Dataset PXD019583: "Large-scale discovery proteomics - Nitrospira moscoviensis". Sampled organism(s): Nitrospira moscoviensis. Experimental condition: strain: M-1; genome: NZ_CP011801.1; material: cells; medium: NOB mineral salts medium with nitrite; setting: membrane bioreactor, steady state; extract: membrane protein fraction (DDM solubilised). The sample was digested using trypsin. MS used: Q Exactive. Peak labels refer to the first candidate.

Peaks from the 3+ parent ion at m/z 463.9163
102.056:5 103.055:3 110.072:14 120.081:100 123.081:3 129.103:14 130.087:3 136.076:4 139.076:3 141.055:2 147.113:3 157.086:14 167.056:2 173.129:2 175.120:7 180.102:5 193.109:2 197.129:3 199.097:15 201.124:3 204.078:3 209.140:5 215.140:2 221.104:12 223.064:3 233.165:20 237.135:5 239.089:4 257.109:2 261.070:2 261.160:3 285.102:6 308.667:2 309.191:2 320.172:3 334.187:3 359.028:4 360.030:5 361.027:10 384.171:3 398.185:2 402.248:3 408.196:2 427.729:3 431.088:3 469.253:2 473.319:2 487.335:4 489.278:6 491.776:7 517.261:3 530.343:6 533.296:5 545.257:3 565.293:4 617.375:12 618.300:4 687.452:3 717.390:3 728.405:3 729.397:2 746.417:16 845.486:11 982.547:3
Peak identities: immonium E at 102.06 | immonium H at 110.07 | immonium F at 120.08 | y1-H2O+ at 129.10 | y1-NH3+ at 130.09 | y1+ at 147.11 | internal HV-CO at 209.14 | a2+ at 233.17 | internal HV at 237.14 | internal M[+15.9949]H-CO at 257.11 | b2+ at 261.16 | internal M[+15.9949]H at 285.10 | y6++ at 309.19 | internal M[+15.9949]HV at 384.17 | internal LM[+15.9949]H at 398.19 | b3+ at 408.20 | y4+ at 473.32 | y9++ at 491.78 | a4+ at 517.26 | y5+ at 530.34 | y10-CH4SO++ at 533.30 | b4+ at 545.26 | y10++ at 565.29 | y6+ at 617.38 | y7-H2O+ at 728.41 | y7-NH3+ at 729.40 | y7+ at 746.42 | y8+ at 845.49 | y9+ at 982.55
Best candidate: FLM[+15.9949]HVESGGLRK
P(correct): 99%
Chemical formula: C61H100N18O17S
Calculated monoisotopic mass: 1388.7235 Da
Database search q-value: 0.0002
Protein: Lipoprotein (NITMOv2_4581, A0A0K2GJC6)
Protein positions: 186-197
Measured neutral mass: 1388.727 Da
Residues whose order the peaks leave open: F1-L2, G9-R11